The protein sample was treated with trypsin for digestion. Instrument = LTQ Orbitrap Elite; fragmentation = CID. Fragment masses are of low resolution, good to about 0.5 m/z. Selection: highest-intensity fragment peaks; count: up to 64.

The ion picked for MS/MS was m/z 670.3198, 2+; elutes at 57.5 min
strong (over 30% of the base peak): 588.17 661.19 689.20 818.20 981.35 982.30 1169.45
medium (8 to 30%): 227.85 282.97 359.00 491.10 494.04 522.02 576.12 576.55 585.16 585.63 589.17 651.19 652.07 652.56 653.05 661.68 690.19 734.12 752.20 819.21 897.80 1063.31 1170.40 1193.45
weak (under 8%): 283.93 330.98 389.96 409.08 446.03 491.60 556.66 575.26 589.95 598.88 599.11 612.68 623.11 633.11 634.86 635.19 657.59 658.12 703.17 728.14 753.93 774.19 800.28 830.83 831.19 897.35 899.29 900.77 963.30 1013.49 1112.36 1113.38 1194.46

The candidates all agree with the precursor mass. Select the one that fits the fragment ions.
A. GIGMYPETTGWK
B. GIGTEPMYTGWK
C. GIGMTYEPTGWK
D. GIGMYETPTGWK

Which one? D, GIGMYETPTGWK.

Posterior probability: 0.99
Labelled peaks: 330.98: a4; 359.00: b4; 389.96: y3; 491.10: y4; 494.04: a5; 522.02: b5; 556.66: y9++; 576.12: y10-H2O++; 585.16: y10++; 588.17: y5; 589.17: y5 isotope; 623.11: a6; 633.11: b6-H2O; 651.19: b6; 661.19: precursor-H2O++; 689.20: y6; 690.19: y6 isotope; 734.12: b7-H2O; 752.20: b7; 800.28: y7-H2O; 818.20: y7; 819.21: y7 isotope; 831.19: b8-H2O; 963.30: y8-H2O; 981.35: y8; 982.30: y8 isotope; 1112.36: y9; 1169.45: y10; 1170.40: y10 isotope; 1193.45: b11; 1194.46: b11 isotope